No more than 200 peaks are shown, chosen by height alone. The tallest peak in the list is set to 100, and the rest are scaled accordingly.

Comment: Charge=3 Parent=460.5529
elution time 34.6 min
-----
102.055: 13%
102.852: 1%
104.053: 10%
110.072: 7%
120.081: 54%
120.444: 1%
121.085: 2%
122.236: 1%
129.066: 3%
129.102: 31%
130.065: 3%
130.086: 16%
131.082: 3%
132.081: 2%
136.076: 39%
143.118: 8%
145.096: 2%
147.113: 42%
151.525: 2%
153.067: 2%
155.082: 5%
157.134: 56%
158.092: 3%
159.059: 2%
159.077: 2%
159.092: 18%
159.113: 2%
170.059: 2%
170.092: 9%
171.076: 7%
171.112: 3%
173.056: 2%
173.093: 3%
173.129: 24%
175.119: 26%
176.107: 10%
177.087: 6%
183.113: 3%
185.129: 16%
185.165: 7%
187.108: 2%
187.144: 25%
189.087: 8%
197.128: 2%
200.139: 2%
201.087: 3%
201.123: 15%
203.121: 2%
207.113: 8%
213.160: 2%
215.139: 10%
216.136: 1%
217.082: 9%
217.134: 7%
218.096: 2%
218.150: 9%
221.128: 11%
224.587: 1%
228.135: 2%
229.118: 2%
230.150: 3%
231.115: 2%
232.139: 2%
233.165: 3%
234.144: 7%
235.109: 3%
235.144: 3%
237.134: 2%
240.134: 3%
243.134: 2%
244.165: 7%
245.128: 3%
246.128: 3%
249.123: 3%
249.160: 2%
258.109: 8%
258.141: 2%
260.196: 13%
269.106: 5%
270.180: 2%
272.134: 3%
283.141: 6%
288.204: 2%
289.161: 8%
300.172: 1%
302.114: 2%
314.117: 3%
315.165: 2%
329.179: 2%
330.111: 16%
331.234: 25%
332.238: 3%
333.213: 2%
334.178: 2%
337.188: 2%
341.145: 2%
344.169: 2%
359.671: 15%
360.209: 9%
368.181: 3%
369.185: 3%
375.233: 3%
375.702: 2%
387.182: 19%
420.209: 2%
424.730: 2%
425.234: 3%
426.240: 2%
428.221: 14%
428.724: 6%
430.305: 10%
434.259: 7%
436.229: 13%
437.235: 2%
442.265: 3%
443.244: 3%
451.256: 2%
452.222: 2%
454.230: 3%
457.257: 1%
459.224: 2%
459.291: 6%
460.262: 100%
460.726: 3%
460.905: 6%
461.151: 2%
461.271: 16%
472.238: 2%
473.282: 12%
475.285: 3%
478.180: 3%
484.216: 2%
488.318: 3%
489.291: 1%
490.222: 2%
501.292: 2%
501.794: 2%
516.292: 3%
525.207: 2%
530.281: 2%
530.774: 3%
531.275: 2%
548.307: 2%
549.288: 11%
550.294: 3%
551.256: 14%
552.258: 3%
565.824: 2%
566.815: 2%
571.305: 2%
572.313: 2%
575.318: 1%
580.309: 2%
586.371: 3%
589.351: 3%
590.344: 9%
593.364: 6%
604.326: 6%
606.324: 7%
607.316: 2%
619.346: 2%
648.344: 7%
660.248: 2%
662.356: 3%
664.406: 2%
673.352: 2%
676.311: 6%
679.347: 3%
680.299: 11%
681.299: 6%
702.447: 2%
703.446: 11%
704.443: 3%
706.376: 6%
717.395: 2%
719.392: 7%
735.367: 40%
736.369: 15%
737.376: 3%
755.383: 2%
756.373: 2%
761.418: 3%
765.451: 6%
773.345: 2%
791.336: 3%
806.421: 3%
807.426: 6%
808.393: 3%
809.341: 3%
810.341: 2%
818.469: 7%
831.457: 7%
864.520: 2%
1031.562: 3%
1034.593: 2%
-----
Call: TIAEGVEEDFNR
ID confidence: near certain
Close rivals: none found
PTMs: none | From protein: Paramyosin (PSYICH_LOCUS13448, A0A9P0GJG3) | Residues: 179-190 | Neutral mass: 1378.637 Da
Assignments: 102.055: imm(E), 120.081: imm(F), 121.085: imm(F) M+1, 158.092: y1-NH3, 175.119: y1, 187.144: a2, 197.128: b2-H2O, 215.139: b2, 272.134: y2-NH3, 289.161: y2, 436.229: y3, 437.235: y3 M+1, 454.230: b5-H2O, 472.238: b5, 551.256: y4, 552.258: y4 M+1, 571.305: b6, 572.313: b6 M+1, 680.299: y5, 681.299: y5 M+1, 791.336: y6-H2O, 809.341: y6, 810.341: y6 M+1

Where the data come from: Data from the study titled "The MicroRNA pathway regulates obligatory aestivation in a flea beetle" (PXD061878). The sample was obtained from Psylliodes chrysocephalus. Recorded for this sample: material: whole body, adult females (pool of 4). enzyme=trypsin. Spectra were acquired by HCD fragmentation; the instrument was Q Exactive.